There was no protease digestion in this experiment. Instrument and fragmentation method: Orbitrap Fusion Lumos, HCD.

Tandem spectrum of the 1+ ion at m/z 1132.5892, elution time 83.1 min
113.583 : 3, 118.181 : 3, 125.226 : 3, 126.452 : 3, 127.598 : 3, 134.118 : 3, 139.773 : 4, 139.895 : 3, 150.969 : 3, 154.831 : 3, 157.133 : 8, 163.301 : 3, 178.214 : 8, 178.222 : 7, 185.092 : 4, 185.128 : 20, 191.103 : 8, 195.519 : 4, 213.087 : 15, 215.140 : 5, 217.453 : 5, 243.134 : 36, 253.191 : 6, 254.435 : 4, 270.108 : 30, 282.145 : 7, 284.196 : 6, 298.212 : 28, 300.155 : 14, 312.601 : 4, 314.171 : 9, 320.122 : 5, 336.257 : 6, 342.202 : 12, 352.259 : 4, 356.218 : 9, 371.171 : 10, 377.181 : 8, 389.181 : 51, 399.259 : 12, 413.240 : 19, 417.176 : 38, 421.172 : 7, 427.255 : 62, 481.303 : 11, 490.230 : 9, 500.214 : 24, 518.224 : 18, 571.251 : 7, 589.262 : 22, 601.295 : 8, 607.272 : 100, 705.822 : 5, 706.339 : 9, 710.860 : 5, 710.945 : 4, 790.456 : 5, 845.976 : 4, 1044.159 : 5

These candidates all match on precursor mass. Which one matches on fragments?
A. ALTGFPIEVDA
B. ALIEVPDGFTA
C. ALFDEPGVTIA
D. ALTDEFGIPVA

The answer is B.

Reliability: 98%
Peaks accounted for: a2 157.133, b2 185.128, y2 191.103, int PDG 270.108, b3 298.212, int DGF 320.122, int IEV 342.202, int LIE 356.218, y4-H2O 377.181, a4 399.259, int PDGF 417.176, int DGFT 421.172, b4 427.255, int PDGFT 518.224, y6-H2O 589.262, y6 607.272, y7 706.339